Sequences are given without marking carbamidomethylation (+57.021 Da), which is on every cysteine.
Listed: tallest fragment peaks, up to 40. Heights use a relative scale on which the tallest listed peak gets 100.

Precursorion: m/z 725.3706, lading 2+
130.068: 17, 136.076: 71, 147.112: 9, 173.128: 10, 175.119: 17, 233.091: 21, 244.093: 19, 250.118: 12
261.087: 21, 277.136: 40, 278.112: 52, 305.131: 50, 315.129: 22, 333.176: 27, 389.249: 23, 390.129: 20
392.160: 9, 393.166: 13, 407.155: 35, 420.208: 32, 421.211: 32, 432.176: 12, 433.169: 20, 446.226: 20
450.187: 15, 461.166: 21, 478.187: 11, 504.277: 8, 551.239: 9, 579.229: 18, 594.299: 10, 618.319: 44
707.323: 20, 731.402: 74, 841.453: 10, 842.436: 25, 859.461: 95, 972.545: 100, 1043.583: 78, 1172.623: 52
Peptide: YNEALQINDTIR
Reliability: high
Other possibilities: none close
Modified residues: none
Formula: C62H100N18O22
Monoisotopic mass: 1448.7260 Da
Share of listed intensity explained: 68%
Bond coverage: 9 of 11
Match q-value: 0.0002
Measured neutral mass: 1448.727 Da
Order taken from the database: Y1-N2, T10-I11
Fragment matches:
mz,ion
972.545,y8
859.461,y7
1043.583,y9
731.402,y6
136.076,imm Y
278.112,b2
1172.623,y10
618.319,y5
407.155,b3
842.436,y7-NH3
389.249,y3
315.129,NEA internal
261.087,b2-NH3
461.166,b4-NH3
390.129,b3-NH3
244.093,NE internal
175.119,y1
250.118,a2
478.187,b4
841.453,y7-H2O
504.277,y4

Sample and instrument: Deep-scale proteomes of cell line models used in SARS-CoV-2 research (Calu-3, Caco-2, ACE2-transfected A549, Vero E6) and proteome changes upon viral infection of Vero E6 cells, reanalysed here. Digested with trypsin. Instrument of acquisition: Orbitrap Fusion Lumos.